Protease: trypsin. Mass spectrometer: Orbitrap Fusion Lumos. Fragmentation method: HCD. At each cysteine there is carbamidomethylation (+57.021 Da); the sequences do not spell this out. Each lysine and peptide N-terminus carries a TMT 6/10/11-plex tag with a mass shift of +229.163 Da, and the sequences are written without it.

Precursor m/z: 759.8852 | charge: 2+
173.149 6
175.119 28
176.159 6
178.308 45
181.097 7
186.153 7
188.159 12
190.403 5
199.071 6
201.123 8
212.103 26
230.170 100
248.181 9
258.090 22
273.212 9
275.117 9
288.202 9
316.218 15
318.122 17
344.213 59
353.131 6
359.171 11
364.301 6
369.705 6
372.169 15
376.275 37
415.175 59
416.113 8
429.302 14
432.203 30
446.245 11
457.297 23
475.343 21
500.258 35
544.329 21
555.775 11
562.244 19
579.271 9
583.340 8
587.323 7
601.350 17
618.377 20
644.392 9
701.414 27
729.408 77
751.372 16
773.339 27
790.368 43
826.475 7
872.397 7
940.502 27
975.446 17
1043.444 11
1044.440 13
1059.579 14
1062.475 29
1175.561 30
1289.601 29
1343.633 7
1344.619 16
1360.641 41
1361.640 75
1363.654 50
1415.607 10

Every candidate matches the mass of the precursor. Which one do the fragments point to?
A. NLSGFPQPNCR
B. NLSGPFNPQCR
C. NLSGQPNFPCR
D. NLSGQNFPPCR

NLSGQPNFPCR, candidate C.

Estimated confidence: very strong
Annotated peaks: y1 (175.12); int(LS) (201.12); int(PN) (212.10); whole tag (230.17); int(PC) (258.09); a1 (316.22); y2-NH3 (318.12); b1 (344.21); int(PNF) (359.17); y3-NH3 (415.18); a2 (429.30); y3 (432.20); b2 (457.30); b3 (544.33); y4-NH3 (562.24); y4 (579.27); b4-H2O (583.34); b4 (601.35); a5 (701.41); b5 (729.41); parent-NH3^2 (751.37); y6-NH3 (773.34); y6 (790.37); b7 (940.50); y8 (975.45); y9 (1062.48); y10 (1175.56)